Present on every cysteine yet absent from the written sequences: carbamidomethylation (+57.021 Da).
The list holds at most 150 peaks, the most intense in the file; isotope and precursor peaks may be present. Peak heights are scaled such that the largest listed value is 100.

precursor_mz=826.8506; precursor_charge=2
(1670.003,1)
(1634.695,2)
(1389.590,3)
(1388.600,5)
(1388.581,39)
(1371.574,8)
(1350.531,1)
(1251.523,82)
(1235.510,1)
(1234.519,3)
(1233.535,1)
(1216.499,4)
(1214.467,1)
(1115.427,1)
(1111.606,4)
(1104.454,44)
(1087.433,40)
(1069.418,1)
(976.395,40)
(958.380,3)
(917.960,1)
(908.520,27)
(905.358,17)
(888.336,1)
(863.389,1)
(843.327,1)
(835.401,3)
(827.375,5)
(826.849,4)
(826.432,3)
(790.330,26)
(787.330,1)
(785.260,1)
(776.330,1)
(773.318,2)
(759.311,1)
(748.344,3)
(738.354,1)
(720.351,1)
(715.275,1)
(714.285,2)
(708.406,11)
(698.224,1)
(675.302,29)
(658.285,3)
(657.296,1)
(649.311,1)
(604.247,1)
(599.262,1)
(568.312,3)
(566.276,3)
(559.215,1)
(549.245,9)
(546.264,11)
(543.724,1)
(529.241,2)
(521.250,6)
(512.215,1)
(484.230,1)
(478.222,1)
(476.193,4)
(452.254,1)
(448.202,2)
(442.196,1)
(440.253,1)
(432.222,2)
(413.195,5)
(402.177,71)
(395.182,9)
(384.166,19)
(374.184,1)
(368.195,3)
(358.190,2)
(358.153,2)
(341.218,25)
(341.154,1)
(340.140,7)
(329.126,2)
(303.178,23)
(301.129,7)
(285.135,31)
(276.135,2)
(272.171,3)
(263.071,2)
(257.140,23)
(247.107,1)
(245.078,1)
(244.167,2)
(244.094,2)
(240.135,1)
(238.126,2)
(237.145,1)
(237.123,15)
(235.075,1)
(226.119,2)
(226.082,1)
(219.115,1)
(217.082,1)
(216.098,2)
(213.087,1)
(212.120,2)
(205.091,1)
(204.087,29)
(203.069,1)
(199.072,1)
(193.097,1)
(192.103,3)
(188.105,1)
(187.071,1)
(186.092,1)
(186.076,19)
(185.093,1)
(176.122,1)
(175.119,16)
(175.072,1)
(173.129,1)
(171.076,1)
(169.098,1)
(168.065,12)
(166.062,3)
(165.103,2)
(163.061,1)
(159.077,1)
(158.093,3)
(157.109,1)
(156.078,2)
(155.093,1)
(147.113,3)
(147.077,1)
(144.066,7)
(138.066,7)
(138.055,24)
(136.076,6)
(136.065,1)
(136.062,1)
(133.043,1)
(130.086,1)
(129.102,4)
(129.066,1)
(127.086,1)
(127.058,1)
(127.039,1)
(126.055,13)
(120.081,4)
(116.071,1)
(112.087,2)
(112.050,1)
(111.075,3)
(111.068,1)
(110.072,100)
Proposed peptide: TYHFQADDENEQR
Confidence: secure
Alternative assignments: nothing close
Chemical formula: C69H97N21O27
Calculated mass: 1651.6863 Da
Mass error: +0.2 ppm
Cleavages seen: 12 of 12
Observed mass: 1651.687 Da
Order not fixed by the main ion series: none
Annotation: 110.07 immonium H, 1251.52 y10, 402.18 b3, 1104.45 y9, 976.40 y8, 1087.43 y9-17, 1388.58 y11, 285.14 HF internal, 675.30 y5, 790.33 y6, 257.14 HF-28 internal, 303.18 y2, 384.17 b3-18, 905.36 y7, 175.12 y1, 237.12 a2, 546.26 y4, 549.25 b4, 301.13 YH internal, 136.08 immonium Y, 521.25 a4, 413.20 HFQ internal, 826.85 parent(2+), 120.08 immonium F, 958.38 y8-18, 111.08 immonium H isotope, 1389.59 y11 isotope, 748.34 b6, 158.09 y1-17, 658.29 y5-17, 276.14 FQ internal, 529.24 y4-17, 238.13 a2 isotope, 244.09 EN internal, 112.09 immonium R-17, 432.22 y3, 216.10 EN-28 internal, 888.34 y7-17, 247.11 b2-18, 226.08 EN-18 internal, 657.30 y5-18, 484.23 HFQA internal, 159.08 AD-28 internal, 1350.53 b11, 374.18 a3, 187.07 AD internal, 776.33 y12(2+), 245.08 DE internal, 543.72 y9-18(2+), 217.08 DE-28 internal, 176.12 y1 isotope, 157.11 y1-18

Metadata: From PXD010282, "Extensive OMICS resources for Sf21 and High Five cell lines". The study's record names Spodoptera frugiperda and Trichoplusia ni. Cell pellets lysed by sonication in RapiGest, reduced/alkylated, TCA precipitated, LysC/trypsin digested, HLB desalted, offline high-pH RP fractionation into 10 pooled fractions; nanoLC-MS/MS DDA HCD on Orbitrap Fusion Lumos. Conditions of this sample: strain: Sf21; material: cells; extract: tryptic peptides, high pH reversed-phase prefractionated; method: MaxQuant Andromeda peak list, HCD FTMS. The digesting enzyme was trypsin. Processing: isotope clusters collapsed and converted to charge 1; other peaks left as measured.